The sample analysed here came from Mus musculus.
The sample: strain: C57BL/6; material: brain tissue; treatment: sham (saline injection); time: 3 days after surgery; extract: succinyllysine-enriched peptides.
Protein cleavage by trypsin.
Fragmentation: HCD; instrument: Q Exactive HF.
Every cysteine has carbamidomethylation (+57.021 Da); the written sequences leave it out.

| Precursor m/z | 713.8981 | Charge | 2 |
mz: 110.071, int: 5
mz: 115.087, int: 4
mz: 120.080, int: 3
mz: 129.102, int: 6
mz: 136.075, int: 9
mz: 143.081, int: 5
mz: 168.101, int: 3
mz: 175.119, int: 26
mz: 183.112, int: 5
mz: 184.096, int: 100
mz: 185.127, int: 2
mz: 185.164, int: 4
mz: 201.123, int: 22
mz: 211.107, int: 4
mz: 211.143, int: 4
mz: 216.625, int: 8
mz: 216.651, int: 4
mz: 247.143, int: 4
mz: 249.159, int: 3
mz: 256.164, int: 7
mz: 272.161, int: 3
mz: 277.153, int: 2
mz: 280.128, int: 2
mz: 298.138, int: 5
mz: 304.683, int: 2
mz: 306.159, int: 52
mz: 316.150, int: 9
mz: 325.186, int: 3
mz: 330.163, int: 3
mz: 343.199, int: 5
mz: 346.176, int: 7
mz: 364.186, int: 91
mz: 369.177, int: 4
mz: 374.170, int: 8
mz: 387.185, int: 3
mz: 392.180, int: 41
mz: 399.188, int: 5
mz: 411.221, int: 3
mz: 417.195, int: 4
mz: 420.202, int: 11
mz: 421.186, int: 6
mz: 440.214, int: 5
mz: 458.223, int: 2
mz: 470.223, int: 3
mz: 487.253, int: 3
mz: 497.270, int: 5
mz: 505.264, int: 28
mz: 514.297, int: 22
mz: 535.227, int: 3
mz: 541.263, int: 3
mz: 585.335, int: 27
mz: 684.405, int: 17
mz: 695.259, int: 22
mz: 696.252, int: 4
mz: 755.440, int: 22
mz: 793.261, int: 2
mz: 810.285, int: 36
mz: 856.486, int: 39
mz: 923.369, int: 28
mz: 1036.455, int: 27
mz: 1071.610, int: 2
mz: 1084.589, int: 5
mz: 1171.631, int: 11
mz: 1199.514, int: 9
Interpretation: AAISK[Succinyl]TAVAPIER 0.90
Modifications: succinylation on K5
Mass error: -0.8 ppm
Bond coverage: 9 of 12
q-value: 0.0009
Neutral mass: 1425.782 Da
Peptide ends: one end was not made by the enzyme
Peak assignments:
175.12 → y1
514.30 → y4
585.34 → y5
684.41 → y6
755.44 → y7
856.49 → y8
1084.59 → y9
1171.63 → y10
143.08 → b2
256.16 → b3
343.20 → b4
497.27 → y4-17
325.19 → b4-18
115.09 → a2
272.16 → internal-AIS
399.19 → internal-SK[Succinyl]T-18
411.22 → internal-APIE
417.20 → internal-SK[Succinyl]T